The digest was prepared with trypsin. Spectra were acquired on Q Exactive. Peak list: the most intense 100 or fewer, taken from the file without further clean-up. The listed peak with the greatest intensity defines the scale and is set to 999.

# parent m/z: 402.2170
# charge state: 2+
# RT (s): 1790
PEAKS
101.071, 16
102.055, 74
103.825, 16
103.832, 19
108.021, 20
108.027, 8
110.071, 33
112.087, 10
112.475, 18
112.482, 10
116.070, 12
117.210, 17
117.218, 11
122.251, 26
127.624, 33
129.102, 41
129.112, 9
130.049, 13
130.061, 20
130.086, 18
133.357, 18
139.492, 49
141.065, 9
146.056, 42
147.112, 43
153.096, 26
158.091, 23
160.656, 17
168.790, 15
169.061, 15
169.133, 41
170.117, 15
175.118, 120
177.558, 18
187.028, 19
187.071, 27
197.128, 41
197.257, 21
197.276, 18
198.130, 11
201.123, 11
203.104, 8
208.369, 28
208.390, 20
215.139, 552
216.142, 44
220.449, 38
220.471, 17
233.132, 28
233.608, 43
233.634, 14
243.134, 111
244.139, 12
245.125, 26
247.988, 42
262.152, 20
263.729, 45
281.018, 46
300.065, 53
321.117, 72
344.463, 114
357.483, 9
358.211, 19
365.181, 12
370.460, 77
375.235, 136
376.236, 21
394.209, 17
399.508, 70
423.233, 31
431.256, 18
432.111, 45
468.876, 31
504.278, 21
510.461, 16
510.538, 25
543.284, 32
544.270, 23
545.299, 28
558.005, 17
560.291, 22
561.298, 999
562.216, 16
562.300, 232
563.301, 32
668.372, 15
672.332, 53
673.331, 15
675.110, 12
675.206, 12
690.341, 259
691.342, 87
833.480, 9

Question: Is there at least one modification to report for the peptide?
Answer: No.

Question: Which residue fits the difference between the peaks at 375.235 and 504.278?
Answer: The gap is 129.043, which matches glutamate (E), residue mass 129.043.

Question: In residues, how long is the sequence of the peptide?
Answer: A total of 7 residues.

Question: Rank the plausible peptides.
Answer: IEGEISR
Posterior probability: 0.99
Runners-up: none

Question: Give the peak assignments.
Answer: y5 (561.298), a2 (215.139), y6 (690.341), y5 13C (562.300), y3 (375.235), y1 (175.118), b2 (243.134), y6 13C (691.342), E immonium (102.055), y6-H2O (672.332), a2 13C (216.142), y5-H2O (543.284), y5 13C2 (563.301), internal EG (187.071), y2-NH3 (245.125), y1-NH3 (158.091), y5-NH3 (544.270), y3 13C (376.236), y4 (504.278), y2 (262.152), y3-NH3 (358.211), y6-H2O 13C (673.331), internal EG-H2O (169.061), y2-H2O (244.139), internal IS (201.123), R-NH3 immonium (112.087), R immonium (129.112)

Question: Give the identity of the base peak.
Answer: You are looking at y5 at m/z 561.298, which corresponds to the last 5 residues (GEISR), charge 1+.